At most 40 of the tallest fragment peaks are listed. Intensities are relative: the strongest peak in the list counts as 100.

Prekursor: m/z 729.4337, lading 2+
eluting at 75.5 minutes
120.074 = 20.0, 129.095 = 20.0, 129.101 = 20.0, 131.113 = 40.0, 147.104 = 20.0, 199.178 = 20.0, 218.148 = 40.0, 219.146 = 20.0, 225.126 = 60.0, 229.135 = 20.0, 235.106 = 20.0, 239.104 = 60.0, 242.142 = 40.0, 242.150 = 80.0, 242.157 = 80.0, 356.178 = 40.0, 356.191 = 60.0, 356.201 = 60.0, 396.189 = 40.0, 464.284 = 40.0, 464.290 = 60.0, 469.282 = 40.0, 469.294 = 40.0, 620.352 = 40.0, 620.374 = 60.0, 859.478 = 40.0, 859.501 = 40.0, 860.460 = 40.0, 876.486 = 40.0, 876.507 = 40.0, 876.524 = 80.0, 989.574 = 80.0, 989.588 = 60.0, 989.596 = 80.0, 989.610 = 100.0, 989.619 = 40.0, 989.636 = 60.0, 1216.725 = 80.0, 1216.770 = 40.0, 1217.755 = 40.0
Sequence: LQNLLQQGVFVAK (confidence 99%)
Modifications: none; Formula: C67H112N18O18; Calculated monoisotopic mass: 1456.8402 Da; Precursor mass error: +8.7 ppm; Matched intensity: 34%; From protein: PB1 domain-containing protein (CHLRE_10g430501v5, A0A2K3D9U2); Protein positions: 188-200; Observed mass: 1456.853 Da; Order not fixed by the main ion series: L1-Q2, G8-V9, F10-V11, A12-K13
Assigned peaks:
242.150 b_2
989.574 y_9
1216.725 y_11
225.126 b_2-NH3
356.191 b_3
620.374 y_6
218.148 y_2
464.284 y_4
469.282 b_4
859.478 y_8-NH3
876.486 y_8
129.101 y_1-H2O

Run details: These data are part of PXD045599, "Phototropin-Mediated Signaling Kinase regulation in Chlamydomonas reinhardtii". The sample under study is from Chlamydomonas reinhardtii. Digestion of the proteins employed trypsin. Analysis was carried out on TripleTOF 5600.